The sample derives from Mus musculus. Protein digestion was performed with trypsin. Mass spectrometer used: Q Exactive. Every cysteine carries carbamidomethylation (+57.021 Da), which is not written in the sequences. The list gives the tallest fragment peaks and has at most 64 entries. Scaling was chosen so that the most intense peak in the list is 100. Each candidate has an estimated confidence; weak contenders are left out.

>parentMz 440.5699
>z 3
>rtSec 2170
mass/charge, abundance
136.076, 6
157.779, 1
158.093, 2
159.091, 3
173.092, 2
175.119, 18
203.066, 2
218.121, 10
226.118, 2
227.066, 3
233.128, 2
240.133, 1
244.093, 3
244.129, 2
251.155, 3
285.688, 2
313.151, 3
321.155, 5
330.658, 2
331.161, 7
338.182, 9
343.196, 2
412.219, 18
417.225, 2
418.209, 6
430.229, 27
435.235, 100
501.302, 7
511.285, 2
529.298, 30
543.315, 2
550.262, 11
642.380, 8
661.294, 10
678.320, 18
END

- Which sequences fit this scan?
  SDKVVIQDPYR (99%)

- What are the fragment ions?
  y1+ 175.119, y2+ 338.182, y3+ 435.235, y3++ 218.121, y4+ 550.262, y5+ 678.320, b2+ 203.066, b3+ 331.161, b4+ 430.229, b5+ 529.298, b6+ 642.380, y1-NH3+ 158.093, y2-NH3+ 321.155, y3-H2O+ 417.225, y3-NH3+ 418.209, y5-NH3+ 661.294, y5-H2O++ 330.658, b3-H2O+ 313.151, b4-H2O+ 412.219, b5-H2O+ 511.285, a5+ 501.302, QD internal 244.093, DK internal 244.129, DKV internal 343.196, imm Y 136.076

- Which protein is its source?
  Titin (Ttn, A2ASS6), residues 17376 to 17386.

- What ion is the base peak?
  Peak at m/z 435.235, assigned y3+: the last 3 residues (PYR), charge 1+.